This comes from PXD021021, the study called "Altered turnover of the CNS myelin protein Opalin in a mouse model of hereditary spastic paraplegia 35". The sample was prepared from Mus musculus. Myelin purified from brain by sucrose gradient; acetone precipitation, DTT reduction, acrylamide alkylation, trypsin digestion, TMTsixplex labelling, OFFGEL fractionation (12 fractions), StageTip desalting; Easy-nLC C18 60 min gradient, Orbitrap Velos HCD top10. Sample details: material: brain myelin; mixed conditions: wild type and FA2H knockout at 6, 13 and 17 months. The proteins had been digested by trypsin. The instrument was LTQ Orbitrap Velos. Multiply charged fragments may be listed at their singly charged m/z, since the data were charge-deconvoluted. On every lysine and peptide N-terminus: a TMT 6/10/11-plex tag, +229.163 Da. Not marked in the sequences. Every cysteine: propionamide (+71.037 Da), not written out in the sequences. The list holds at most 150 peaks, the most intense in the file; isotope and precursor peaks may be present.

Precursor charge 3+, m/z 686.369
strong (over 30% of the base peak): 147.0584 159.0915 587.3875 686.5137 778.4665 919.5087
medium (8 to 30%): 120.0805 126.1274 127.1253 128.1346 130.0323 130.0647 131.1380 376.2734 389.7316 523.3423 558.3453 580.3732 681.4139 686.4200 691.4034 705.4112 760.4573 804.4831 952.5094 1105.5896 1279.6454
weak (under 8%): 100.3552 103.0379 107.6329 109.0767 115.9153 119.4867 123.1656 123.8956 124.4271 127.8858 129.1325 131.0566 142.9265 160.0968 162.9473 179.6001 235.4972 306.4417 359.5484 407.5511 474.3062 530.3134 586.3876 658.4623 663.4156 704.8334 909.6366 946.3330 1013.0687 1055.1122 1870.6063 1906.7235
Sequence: SIQFVDWCPTGFK
Estimated probability: 99%
Could also be: none found
Elemental formula: C91[13C]8H147N19[15N]2O24S; Cleavages seen: 10 of 12; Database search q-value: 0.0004; Residues the ladder does not order: S1-Q3
Assigned peaks: y1 at 376.2734, y2 at 523.3423, y3 at 580.3732, y4 at 681.4139, y5 at 778.4665, y5(2+) at 389.7316, y6 at 952.5094, b3 at 558.3453, b4 at 705.4112, b5 at 804.4831, b6 at 919.5087, b7 at 1105.5896, b8 at 1279.6454, y4-H2O at 663.4156, y5-H2O at 760.4573, imm. F at 120.0805, imm. W at 159.0915, reporter at 126.1274, reporter at 127.1253, reporter at 128.1346, reporter at 129.1325, reporter at 131.1380, imm. W+i at 160.0968